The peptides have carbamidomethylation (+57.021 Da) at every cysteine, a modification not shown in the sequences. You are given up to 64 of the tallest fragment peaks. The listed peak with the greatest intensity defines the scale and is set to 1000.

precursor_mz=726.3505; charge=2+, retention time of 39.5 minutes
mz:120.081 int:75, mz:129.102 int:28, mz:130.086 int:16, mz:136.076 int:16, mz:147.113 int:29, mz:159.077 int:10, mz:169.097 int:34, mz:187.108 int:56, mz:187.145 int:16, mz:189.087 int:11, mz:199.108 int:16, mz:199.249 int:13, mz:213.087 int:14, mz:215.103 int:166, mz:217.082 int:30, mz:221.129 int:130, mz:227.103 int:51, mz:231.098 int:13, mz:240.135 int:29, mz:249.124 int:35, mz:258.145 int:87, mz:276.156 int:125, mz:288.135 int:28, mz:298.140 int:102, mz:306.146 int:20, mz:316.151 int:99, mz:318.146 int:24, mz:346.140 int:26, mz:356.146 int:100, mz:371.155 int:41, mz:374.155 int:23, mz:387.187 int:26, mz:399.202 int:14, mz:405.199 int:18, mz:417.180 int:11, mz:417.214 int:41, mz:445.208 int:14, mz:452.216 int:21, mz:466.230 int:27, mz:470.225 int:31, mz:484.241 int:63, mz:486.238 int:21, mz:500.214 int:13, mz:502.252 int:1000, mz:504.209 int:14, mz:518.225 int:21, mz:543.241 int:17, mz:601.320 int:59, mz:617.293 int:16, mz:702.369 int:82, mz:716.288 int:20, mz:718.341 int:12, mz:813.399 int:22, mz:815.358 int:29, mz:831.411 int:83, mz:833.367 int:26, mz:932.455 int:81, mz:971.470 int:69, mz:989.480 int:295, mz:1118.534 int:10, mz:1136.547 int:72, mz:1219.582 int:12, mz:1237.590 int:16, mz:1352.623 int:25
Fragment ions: 147.113 -> y1 +K, 276.156 -> y2 +E, 405.199 -> y3 +E, 502.252 -> y4 +P, 601.320 -> y5 +V, 702.369 -> y6 +T, 831.411 -> y7 +E, 932.455 -> y8 +T, 989.480 -> y9 +G, 1136.547 -> y10 +F, 1237.590 -> y11 +T, 1352.623 -> y12 +D, 215.103 -> b2 +VD, 316.151 -> b3 +T, 129.102 -> y1-18, 130.086 -> y1-17, 258.145 -> y2-18, 387.187 -> y3-18, 484.241 -> y4-18, 813.399 -> y7-18, 971.470 -> y9-18, 486.238 -> y9-18(2+), 1118.534 -> y10-18, 1219.582 -> y11-18, 298.140 -> b3-18, 445.208 -> b4-18, 833.367 -> b8-18, 187.108 -> a2, 159.077 -> int GT, 189.087 -> int DT-28, 199.108 -> int PE-28, 213.087 -> int TE-18, 217.082 -> int DT, 221.129 -> int TF-28, 227.103 -> int PE, 231.098 -> int TE, 249.124 -> int TF, 288.135 -> int TFG-18, 306.146 -> int TFG, 356.146 -> int PEE, 120.081 -> immonium F
Proposed peptide: VDTFGTETVPEEK
Estimated confidence: very strong
Modified residues: none | Bond coverage: 12 of 12 | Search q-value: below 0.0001 | Observed mass: 1450.686 Da

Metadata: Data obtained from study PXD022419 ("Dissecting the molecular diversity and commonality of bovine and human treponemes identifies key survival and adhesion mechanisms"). Recorded for this sample: organism: Treponema phagedenis; material: cell pellet. The sample was digested using trypsin. Note that the instrument was Q Exactive.